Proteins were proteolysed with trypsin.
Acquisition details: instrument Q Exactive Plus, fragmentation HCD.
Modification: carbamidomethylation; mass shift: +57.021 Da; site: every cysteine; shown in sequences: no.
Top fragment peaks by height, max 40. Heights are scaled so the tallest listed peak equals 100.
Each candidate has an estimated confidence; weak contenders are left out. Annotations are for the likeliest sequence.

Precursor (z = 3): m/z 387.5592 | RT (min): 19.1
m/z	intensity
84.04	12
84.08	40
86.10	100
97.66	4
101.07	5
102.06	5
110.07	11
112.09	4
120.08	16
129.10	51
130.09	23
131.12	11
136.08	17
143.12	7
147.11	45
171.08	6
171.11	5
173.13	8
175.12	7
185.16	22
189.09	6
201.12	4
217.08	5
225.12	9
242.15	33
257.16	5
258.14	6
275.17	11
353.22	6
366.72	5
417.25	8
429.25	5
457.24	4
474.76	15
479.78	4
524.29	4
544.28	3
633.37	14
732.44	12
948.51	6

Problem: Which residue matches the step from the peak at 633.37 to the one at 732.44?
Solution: Gap 99.07: valine (V), residue mass 99.07.

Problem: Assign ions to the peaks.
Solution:
| m/z | ion |
|---|---|
| 147.11 | y1 +K |
| 275.17 | y3 +GA |
| 633.37 | y6 +TRT |
| 732.44 | y7 +V |
| 366.72 | y7++ |
| 417.25 | y8++ +T |
| 948.51 | y9 +D |
| 474.76 | y9++ |
| 524.29 | y10++ +V |
| 129.10 | y1-H2O |
| 130.09 | y1-NH3 |
| 201.12 | y2-NH3 |
| 257.16 | y3-H2O |
| 258.14 | y3-NH3 |
| 185.16 | a2 |
| 189.09 | internal DT-CO |
| 217.08 | internal DT |
| 84.08 | immonium K-NH3 |
| 86.10 | immonium L/I |
| 112.09 | immonium R-NH3 |

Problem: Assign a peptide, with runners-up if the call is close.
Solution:
  IVDTVTRTGAK (prob. 0.99)

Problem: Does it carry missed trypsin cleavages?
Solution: 1 skipped, after R7.

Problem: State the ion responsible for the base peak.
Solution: m/z 86.10, ion immonium L/I, the immonium ion of leucine or isoleucine.